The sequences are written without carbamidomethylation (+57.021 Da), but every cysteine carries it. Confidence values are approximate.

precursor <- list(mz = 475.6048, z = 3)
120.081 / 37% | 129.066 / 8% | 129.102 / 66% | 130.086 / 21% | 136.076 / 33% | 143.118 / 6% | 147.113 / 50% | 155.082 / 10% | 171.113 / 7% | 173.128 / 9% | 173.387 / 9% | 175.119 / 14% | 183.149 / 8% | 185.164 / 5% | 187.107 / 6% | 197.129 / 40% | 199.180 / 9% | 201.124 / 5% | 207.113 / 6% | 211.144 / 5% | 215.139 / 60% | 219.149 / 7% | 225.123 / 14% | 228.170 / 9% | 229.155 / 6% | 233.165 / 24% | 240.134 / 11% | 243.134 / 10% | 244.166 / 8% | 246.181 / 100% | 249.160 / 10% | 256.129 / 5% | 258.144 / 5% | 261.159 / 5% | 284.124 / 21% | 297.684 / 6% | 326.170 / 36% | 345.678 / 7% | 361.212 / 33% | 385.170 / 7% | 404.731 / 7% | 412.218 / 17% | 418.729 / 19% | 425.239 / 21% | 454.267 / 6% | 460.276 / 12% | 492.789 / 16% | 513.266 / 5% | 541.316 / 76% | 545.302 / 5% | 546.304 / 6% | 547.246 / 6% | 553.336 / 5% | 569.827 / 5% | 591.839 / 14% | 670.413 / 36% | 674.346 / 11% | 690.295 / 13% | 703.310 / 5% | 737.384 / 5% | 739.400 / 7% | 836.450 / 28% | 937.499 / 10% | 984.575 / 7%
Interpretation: EITPGEKPIVDVK
ID confidence: very high, 99%
Next best: nothing close
Modifications: none | Formula: C64H109N15O21 | Calculated mass: 1423.7922 Da | Share of listed intensity explained: 63% | Order taken from the database: E1-I2, G5-K7, P8-I9
Assigned peaks:
m/z 129.102: y1-H2O
m/z 130.086: y1-NH3
m/z 147.113: y1
m/z 155.082: int. PG
m/z 183.149: int. PI-CO
m/z 211.144: int. PI
m/z 215.139: a2
m/z 225.123: b2-H2O
m/z 228.170: y2-H2O
m/z 229.155: y2-NH3
m/z 240.134: int. EK-H2O
m/z 243.134: b2
m/z 246.181: y2
m/z 256.129: int. TPG
m/z 258.144: int. EK
m/z 284.124: int. PGE
m/z 326.170: b3-H2O
m/z 361.212: y3
m/z 385.170: int. TPGE
m/z 412.218: int. PGEK
m/z 425.239: int. PIVD
m/z 460.276: y4
m/z 492.789: y9++
m/z 541.316: y10++
m/z 591.839: y11++
m/z 670.413: y6
m/z 737.384: b7-H2O
m/z 984.575: y9

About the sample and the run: Sample conditions: organism: human gut microbiota; material: fecal microbes (stool). Proteolytic enzyme: trypsin. Fragment spectra were generated by HCD and measured on Orbitrap Fusion.